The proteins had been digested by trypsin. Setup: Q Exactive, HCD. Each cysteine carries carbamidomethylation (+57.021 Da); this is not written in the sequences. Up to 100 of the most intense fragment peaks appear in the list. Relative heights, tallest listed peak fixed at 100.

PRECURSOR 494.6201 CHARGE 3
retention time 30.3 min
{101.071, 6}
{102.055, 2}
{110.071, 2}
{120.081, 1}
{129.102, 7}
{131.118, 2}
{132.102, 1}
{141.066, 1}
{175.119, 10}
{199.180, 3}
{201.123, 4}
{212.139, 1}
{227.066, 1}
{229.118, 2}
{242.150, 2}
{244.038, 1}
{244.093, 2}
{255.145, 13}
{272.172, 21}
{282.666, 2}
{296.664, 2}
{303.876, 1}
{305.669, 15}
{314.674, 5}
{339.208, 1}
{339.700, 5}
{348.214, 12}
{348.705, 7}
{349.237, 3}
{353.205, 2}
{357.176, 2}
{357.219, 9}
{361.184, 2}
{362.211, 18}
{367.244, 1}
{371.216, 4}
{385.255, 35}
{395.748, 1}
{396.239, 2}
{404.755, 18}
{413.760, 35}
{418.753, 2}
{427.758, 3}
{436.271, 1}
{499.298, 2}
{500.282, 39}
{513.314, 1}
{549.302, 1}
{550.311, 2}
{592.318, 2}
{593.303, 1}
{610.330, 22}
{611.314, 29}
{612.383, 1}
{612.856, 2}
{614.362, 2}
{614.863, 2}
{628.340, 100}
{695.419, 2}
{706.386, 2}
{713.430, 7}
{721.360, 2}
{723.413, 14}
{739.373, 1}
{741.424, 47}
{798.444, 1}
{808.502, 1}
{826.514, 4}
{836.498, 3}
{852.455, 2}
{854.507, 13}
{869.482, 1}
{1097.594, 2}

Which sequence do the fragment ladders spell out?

Neutral mass 1480.838 Da (precursor m/z 494.6201, 3+).

y series read C-terminus first; origin at water plus a proton (19.018):
y1 175.119: +156.101 = R
y2 272.172: +97.053 = P
y3 385.255: +113.083 = L/I
y4 500.282: +115.027 = D
Intact peptide (MH+) less the final y ion: 981.56 = residues left unassigned

From a start of one proton (1.007), the b ions read from the N-terminal end:
b ion 513.314: +512.307 = residues left unassigned
b ion 628.340: +115.026 = D
b ion 741.424: +113.084 = L/I
b ion 854.507: +113.083 = L/I
b ion 1097.594: +243.087 = a gap (could be D + Q, or E + N, or G + W, in either order)
MH+ - H2O - last b ion: 366.24 = residues left unassigned

From b 854.507, y 500.282 and the neutral mass: 128.06 = Q

These steps get as far as <512.307>DLLQDLPR, leaving the gaps open. L = Leu or Ile.

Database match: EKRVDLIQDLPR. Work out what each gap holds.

- EKRV: calculated 512.307, observed 512.307
Total: 1480.836 Da calculated, 1480.838 Da from the precursor.

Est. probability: 99%
Interpreted peaks: 101.071 = immonium Q, 102.055 = a(1), 175.119 = y(1), 201.123 = internal DL-CO, 229.118 = internal DL, 242.150 = internal IQ, 244.093 = internal QD, 255.145 = y(2)-NH3, 272.172 = y(2), 305.669 = b(5)-H2O^2, 314.674 = b(5)^2, 357.176 = internal IQD, 362.211 = b(6)-H2O^2, 367.244 = y(3)-H2O, 371.216 = b(6)^2, 385.255 = y(3), 396.239 = b(3)-H2O, 418.753 = b(7)-H2O^2, 427.758 = b(7)^2, 499.298 = internal KRVD, 500.282 = y(4), 513.314 = b(4), 549.302 = b(9)^2, 610.330 = b(5)-H2O, 611.314 = b(5)-NH3, 612.856 = y(10)^2, 628.340 = b(5), 713.430 = a(6), 723.413 = b(6)-H2O, 741.424 = b(6), 826.514 = a(7), 836.498 = b(7)-H2O, 854.507 = b(7), 1097.594 = b(9)